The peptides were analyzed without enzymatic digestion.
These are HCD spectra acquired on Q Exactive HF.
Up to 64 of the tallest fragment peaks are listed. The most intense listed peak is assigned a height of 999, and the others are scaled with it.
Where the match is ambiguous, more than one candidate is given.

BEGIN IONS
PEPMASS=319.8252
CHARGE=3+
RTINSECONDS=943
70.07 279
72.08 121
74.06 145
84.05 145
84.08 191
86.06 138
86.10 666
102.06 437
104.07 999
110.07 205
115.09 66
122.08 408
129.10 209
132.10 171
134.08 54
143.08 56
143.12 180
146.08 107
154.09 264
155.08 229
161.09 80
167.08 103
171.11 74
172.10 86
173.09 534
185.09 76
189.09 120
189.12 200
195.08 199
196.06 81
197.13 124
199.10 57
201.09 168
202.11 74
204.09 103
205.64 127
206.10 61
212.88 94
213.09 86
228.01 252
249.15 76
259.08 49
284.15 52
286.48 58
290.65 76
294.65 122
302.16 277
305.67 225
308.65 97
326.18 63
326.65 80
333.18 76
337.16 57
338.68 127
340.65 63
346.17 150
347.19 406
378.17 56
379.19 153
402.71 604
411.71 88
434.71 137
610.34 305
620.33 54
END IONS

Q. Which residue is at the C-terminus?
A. Leucine or isoleucine, symbol L/I.

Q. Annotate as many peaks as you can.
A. 86.10 [imm L/I], 173.09 [a2], 102.06 [imm E], 347.19 [y7-CH4SO^2], 610.34 [y6], 305.67 [y6^2], 110.07 [imm H], 189.12 [y2], 132.10 [y1], 201.09 [b2], 379.19 [y7^2], 84.05 [imm E-H2O], 434.71 [y8-H2O^2], 171.11 [y2-H2O], 326.18 [y3]

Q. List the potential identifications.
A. AEM(+15.99)GARHGL
Match confidence: 0.95

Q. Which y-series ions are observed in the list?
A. y1, y2, y3, y6 and y7.